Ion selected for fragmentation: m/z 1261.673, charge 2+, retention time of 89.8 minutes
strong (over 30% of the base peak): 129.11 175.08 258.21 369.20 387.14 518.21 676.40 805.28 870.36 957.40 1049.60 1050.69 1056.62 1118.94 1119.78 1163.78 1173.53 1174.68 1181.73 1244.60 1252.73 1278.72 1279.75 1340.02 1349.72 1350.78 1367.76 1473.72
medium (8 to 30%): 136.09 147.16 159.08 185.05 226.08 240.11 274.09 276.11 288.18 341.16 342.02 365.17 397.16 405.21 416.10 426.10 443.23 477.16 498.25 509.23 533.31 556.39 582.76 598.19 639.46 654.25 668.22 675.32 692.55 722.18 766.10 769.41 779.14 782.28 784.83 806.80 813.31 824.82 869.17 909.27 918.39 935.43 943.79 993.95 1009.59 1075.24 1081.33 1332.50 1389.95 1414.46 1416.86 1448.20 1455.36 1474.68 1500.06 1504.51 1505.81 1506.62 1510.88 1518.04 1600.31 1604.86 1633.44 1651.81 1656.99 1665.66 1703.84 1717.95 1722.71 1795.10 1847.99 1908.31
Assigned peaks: 147.16 -> y_1, 276.11 -> y_2, 405.21 -> y_3, 518.21 -> y_4, 676.40 -> y_6, 805.28 -> y_7, 918.39 -> y_8, 1173.53 -> y_11, 1244.60 -> y_12, 1473.72 -> y_15, 369.20 -> b_3, 692.55 -> b_6, 1049.60 -> b_9, 1163.78 -> b_11, 1278.72 -> b_12, 1349.72 -> b_13, 1604.86 -> b_16, 1717.95 -> b_17, 387.14 -> y_3-H2O, 129.11 -> a_1, 341.16 -> a_3, 675.32 -> b_6-NH3 or b_13(2+), 1252.73 -> precursor-H2O(2+), 1050.69 -> b_9+i, 1174.68 -> y_11+i, 1279.75 -> b_12+i, 1350.78 -> b_13+i, 1474.68 -> y_15+i
Rank 1: RLVPLLLEDGGDAPASLESALEEK [99%]
Formula: C110H184N28O39; Calculated mass: 2521.3275 Da; Explained intensity: 44%; Taxon: Xenopus laevis; Measured neutral mass: 2521.331 Da; Order not fixed by the main ion series: R1-V3, P4-L6, L7-D9, P14-S16, S19-A20

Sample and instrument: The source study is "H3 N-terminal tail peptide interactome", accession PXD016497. Sample origin: Xenopus laevis. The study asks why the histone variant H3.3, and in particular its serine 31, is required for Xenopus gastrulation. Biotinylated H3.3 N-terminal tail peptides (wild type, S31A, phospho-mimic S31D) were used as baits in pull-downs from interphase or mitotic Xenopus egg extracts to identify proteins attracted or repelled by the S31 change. Experimental condition: material: egg extract; extract: biotinylated H3.3 N-terminal tail peptide pull-down, streptavidin beads. The proteins underwent trypsin digestion. Precursors were fragmented using HCD; instrument: Orbitrap Fusion. Expect fragment mass errors of up to 0.5 m/z.